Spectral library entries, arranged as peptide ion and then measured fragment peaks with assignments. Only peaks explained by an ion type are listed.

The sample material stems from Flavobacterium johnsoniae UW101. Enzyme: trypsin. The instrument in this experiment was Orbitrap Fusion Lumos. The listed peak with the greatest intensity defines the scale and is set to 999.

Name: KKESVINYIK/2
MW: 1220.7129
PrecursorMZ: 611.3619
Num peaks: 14
129.1016 999 y(1)-H2O
130.0855 261 y(1)-NH3
136.0751 238 Y immonium
147.1122 464 y(1)
257.1970 86 b(2)
260.1966 368 y(2)
386.2406 88 b(3)
537.3007 95 y(4)
602.8488 158 precursor-NH3++
836.4864 215 y(7)
962.5235 204 b(8)
965.5295 340 y(8)
1075.6178 105 b(9)
1093.6229 273 y(9)
Confidence: 0.99

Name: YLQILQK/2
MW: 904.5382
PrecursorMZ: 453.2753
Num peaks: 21
101.0703 116 Q immonium
129.1016 59 y(1)-H2O
130.0856 38 y(1)-NH3
136.0751 999 Y immonium
147.1122 76 y(1)
214.1544 54 int(LQ-CO)
242.1493 264 int(LQ)
249.1592 562 a(2)
257.1602 103 y(2)-H2O
258.1443 171 y(2)-NH3
275.1707 99 y(2)
277.1544 45 b(2)
355.2332 115 int(LQI)
388.2548 197 y(3)
405.2126 47 b(3)
483.2907 37 int(QILQ)
501.3390 123 y(4)
518.2944 19 b(4)
612.3726 176 y(5)-NH3
629.3970 199 y(5)
742.4807 116 y(6)
Confidence: 0.99

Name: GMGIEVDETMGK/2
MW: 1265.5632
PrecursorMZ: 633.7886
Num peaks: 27
129.1021 119 y(1)-H2O
143.1178 393 int(GI-CO)
147.1126 40 y(1)
161.0743 300 a(2)
171.1127 90 int(GI)
189.0693 237 b(2)
201.1232 34 int(EV-CO)
204.1343 167 y(2)
215.1392 45 int(IE-CO)
229.1185 37 int(EV)
243.1340 43 int(IE)
246.0909 406 b(3)
300.1558 71 int(GIE)
328.1139 36 int(DET-H2O)
331.1803 217 a(4)
335.1752 178 y(3)
346.1248 66 int(DET)
359.1752 35 b(4)
436.2230 196 y(4)
547.2552 39 y(5)-H2O
565.2654 152 y(5)
680.2923 372 y(6)
779.3604 478 y(7)
890.3928 184 y(8)-H2O
908.4026 999 y(8)
1021.4865 77 y(9)
1078.5078 448 y(10)
Confidence: 0.99

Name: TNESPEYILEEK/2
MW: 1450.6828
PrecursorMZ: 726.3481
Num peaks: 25
129.1017 92 y(1)-H2O
130.0858 74 y(1)-NH3
147.1123 118 y(1)
188.1024 103 a(2)
199.0708 145 b(2)-NH3
216.0974 681 b(2)
217.0824 68 int(ES)
227.1029 131 int(PE)
258.1438 120 y(2)-H2O
276.1554 78 y(2)
328.1134 115 b(3)-NH3
345.1399 212 b(3)
387.1877 114 y(3)-H2O
390.1660 211 int(PEY)
405.1970 101 y(3)
415.1451 102 b(4)-NH3
432.1715 80 b(4)
503.2496 124 int(PEYI)
518.2839 286 y(4)
616.3344 105 int(PEYIL)
631.3688 139 y(5)
794.4302 221 y(6)
1020.5233 999 y(8)
1107.5555 407 y(9)
1236.6055 176 y(10)
Confidence: 0.99